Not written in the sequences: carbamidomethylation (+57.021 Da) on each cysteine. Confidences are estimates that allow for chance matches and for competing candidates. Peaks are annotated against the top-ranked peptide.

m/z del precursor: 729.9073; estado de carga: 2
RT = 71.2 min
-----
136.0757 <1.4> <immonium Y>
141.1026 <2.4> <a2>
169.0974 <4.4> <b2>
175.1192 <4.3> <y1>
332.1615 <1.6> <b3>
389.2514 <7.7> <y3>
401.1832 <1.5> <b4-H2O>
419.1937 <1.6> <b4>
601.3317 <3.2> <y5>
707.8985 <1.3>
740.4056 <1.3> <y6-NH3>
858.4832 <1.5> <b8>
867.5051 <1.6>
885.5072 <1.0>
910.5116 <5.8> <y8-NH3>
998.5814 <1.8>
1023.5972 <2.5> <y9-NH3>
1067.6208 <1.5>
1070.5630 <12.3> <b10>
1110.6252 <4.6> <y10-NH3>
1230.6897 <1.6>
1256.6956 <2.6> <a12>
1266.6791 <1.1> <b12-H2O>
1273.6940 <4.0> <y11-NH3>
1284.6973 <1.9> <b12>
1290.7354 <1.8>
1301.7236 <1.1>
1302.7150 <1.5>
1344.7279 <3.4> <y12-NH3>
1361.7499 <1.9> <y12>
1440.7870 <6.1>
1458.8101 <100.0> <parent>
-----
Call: PAYSLGIRPDLTR
Conf.: high
Formula: C65H107N19O19
Mass error: +0.7 ppm
Bonds covered: 7 of 12
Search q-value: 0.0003
Protein: Outer dense fiber protein 3 (g.15499, A0A1B6GHM7)
Residues: 33-45
Order not fixed by the main ion series: L5-R8, P9-D10, L11-T12

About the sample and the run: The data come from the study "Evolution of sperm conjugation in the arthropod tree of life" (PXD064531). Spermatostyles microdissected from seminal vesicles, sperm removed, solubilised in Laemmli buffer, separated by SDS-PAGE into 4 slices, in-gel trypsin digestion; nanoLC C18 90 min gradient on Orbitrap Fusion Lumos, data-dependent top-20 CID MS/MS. The sample: organism: Cuerna striata; material: spermatostyles (pooled from several males); extract: SDS-PAGE gel slice, in-gel tryptic digest; fraction: gel slice 4. Protein digestion was performed with trypsin. Instrument of acquisition: Orbitrap Fusion Lumos.